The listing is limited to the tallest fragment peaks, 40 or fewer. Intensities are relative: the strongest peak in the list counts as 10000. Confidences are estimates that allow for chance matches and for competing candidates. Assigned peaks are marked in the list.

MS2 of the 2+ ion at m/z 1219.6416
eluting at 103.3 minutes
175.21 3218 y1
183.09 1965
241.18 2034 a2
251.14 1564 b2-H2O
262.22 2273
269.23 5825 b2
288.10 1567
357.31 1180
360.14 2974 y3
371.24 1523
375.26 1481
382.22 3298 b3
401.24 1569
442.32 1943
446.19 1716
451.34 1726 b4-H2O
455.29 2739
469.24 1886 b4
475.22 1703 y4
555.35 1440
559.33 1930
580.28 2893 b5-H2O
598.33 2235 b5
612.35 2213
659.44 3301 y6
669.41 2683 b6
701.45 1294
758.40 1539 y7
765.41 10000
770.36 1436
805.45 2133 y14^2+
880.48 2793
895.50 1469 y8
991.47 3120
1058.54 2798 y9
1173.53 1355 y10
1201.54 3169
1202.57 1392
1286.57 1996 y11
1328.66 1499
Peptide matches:
  (+42.01)-LLLSEAC(+57.02)PLILDYHVALDNAR - 0.90
Modified residues: acetylation on the N-terminus and carbamidomethylation on C7
Formula: C109H176N28O33S
Monoisotopic mass: 2437.2675 Da
Precursor error: +0.5 ppm
Intensity explained: 49%
Bond coverage: 15 of 20
Neutral mass: 2437.269 Da

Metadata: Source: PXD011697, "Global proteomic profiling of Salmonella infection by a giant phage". Source organism: Salmonella phage SPN3US. Sample details: material: cells; medium: M9CA medium with glucose. The enzyme used for digestion was trypsin. The instrument was Orbitrap Fusion Lumos. The fragment scans are low resolution (about ±0.5 m/z).